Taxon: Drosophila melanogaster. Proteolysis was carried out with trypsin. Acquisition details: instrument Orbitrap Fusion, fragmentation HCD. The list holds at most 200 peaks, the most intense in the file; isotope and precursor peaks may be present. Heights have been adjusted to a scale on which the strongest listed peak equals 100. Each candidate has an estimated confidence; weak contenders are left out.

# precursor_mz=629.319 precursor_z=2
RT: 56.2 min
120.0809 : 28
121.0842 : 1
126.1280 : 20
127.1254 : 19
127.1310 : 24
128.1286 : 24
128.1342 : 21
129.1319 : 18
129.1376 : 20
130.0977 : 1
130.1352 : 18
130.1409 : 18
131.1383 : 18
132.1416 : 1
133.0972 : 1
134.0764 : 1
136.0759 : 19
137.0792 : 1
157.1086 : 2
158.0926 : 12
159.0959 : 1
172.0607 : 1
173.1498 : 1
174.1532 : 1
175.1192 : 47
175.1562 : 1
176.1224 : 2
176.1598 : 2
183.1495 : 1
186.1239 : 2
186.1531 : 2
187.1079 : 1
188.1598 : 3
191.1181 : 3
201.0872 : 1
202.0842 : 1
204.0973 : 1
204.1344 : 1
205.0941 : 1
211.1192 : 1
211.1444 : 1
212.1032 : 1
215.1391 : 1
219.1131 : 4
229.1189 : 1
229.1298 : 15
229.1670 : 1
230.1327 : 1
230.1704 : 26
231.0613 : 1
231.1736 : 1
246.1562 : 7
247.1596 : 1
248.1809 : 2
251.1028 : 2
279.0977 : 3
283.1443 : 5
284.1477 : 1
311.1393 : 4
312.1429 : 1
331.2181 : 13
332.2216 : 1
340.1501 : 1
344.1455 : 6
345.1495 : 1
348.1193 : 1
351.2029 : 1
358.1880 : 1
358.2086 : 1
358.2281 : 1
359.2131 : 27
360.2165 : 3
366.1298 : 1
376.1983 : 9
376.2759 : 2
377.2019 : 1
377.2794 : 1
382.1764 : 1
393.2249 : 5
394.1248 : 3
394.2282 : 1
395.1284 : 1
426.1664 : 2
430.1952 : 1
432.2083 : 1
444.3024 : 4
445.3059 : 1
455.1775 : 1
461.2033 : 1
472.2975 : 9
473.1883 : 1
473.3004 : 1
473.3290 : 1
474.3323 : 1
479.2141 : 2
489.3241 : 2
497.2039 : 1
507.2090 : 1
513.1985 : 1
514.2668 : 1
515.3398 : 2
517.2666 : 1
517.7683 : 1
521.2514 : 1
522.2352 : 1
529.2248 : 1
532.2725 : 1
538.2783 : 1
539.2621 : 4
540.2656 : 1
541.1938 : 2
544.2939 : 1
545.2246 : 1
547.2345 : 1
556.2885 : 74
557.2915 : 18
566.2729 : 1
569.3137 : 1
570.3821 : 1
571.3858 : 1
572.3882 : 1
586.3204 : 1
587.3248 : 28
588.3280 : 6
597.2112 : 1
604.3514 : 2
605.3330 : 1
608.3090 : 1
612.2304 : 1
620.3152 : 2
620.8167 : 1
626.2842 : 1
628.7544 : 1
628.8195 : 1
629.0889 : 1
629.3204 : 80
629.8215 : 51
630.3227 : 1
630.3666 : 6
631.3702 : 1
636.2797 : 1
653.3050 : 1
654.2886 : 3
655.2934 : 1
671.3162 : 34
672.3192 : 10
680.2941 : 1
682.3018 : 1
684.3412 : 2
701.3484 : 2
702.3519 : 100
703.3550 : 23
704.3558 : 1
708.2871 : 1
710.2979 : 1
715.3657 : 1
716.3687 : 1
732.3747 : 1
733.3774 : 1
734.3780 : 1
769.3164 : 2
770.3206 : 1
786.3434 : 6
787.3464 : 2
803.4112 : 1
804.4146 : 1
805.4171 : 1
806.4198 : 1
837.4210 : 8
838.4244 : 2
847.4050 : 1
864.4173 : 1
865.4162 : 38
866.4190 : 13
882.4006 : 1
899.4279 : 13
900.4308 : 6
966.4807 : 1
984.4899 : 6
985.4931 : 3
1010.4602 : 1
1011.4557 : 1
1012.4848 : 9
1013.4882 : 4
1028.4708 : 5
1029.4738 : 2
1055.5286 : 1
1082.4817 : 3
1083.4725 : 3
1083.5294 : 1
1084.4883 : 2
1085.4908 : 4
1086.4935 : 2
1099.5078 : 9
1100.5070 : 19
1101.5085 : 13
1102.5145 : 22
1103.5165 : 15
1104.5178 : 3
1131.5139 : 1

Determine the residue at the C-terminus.
Arginine, R.

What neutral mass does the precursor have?
Result 1256.623 Da; calc: (m/z − 1.00728) × 2.

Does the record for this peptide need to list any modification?
Yes, record a TMT 6/10/11-plex tag on the N-terminus.

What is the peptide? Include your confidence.
[TMT6plex]-EIDDYFAR
ID confidence: 99%

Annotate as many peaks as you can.
702.3519,b4
629.3204,p^2
556.2885,y4
629.8215,p^2 iso1
175.1192,y1
865.4162,b5
671.3162,y5
587.3248,b3
120.0809,immonium F
359.2131,b1
230.1704,tag ion
127.1310,tag reporter
128.1286,tag reporter
703.3550,b4 iso1
128.1342,tag reporter
126.1280,tag reporter
129.1376,tag reporter
127.1254,tag reporter
136.0759,immonium Y
130.1409,tag reporter
130.1352,tag reporter
131.1383,tag reporter
129.1319,tag reporter
557.2915,y4 iso1
229.1298,y2-NH3
331.2181,a1
899.4279,y7
866.4190,b5 iso1
158.0926,y1-NH3
672.3192,y5 iso1
1012.4848,b6
472.2975,b2
376.1983,y3-NH3
837.4210,a5
246.1562,y2
786.3434,y6
984.4899,a6
900.4308,y7 iso1
344.1455,int. IDD
588.3280,b3 iso1
283.1443,int. YF-CO
393.2249,y3
1013.4882,b6 iso1
311.1393,int. YF
444.3024,a2
539.2621,y4-NH3
219.1131,int. FA
394.1248,int. DDY
191.1181,int. FA-CO
279.0977,int. DY
985.4931,a6 iso1
360.2165,b1 iso1
654.2886,y5-NH3
838.4244,a5 iso1
251.1028,int. DY-CO
426.1664,int. DYF
787.3464,y6 iso1
620.3152,p-H2O^2
176.1224,y1 iso1
684.3412,b4-H2O
157.1086,y1-H2O
769.3164,y6-NH3
541.1938,int. DDYF
231.1736,tag ion iso1
620.8167,p-H2O^2 iso1
473.3004,b2 iso1
121.0842,immonium F iso1
382.1764,int. YFA
231.0613,int. DD
377.2019,y3-NH3 iso1
630.3227,p^2 iso2
332.2216,a1 iso1
507.2090,int. IDDY
653.3050,y5-H2O
137.0792,immonium Y iso1
540.2656,y4-NH3 iso1
1083.5294,b7
229.1189,int. ID
847.4050,b5-H2O
1055.5286,a7
230.1327,y2-NH3 iso1
538.2783,y4-H2O
394.2282,y3 iso1
284.1477,int. YF-CO iso1
655.2934,y5-NH3 iso1
445.3059,a2 iso1
704.3558,b4 iso2
159.0959,y1-NH3 iso1
569.3137,b3-H2O
770.3206,y6-NH3 iso1
497.2039,int. DYFA
395.1284,int. DDY iso1
312.1429,int. YF iso1
345.1495,int. IDD iso1
132.1416,tag reporter iso1
247.1596,y2 iso1
882.4006,y7-NH3

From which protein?
Zormin, isoform J (zormin, M9PBJ1), residues 875 to 882; number of other genes with the same peptide: 1.

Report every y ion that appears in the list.
y1, y2, y3, y4, y5, y6 and y7.

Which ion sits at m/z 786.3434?
The ion at m/z 786.3434 is y6, corresponding to the last 6 residues (DDYFAR), charge 1+.

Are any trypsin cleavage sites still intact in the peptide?
None.